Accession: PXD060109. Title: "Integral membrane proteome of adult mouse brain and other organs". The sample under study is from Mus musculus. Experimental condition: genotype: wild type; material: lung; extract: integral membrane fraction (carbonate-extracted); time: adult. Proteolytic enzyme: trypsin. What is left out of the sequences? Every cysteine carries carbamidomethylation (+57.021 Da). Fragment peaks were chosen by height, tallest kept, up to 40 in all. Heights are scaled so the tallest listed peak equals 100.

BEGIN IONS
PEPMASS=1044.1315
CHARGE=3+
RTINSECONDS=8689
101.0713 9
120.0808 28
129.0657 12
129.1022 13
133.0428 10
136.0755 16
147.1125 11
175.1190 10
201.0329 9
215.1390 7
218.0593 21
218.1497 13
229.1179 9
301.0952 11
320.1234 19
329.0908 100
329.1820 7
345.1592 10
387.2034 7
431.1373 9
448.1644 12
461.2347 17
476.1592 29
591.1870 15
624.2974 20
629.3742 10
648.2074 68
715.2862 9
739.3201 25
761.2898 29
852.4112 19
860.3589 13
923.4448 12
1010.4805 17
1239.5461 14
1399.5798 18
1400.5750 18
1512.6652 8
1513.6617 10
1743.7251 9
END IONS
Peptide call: CGQ(-nh3)FDGLVELATICALCNDSALDYNEAK
Confidence: 0.75
Neutral mass: 3129.373 Da
Marked peaks: 120.0808 -> immonium F | 129.1022 -> y1-H2O | 133.0428 -> a1 | 136.0755 -> immonium Y | 147.1125 -> y1 | 215.1390 -> internal-TI | 218.0593 -> b2 | 218.1497 -> y2 | 229.1179 -> internal-VE | 301.0952 -> a3 | 320.1234 -> internal-FDG | 329.0908 -> b3 | 329.1820 -> y3-H2O | 345.1592 -> internal-ICA | 448.1644 -> a4 | 461.2347 -> y4 | 476.1592 -> b4 | 591.1870 -> b5 | 624.2974 -> y5 | 648.2074 -> b6 | 739.3201 -> y6 | 761.2898 -> b7 | 852.4112 -> y7 | 860.3589 -> b8 | 923.4448 -> y8 | 1010.4805 -> y9 | 1239.5461 -> y11 | 1399.5798 -> y12 | 1400.5750 -> y12 M+1 | 1512.6652 -> y13 | 1513.6617 -> y13 M+1 | 1743.7251 -> y15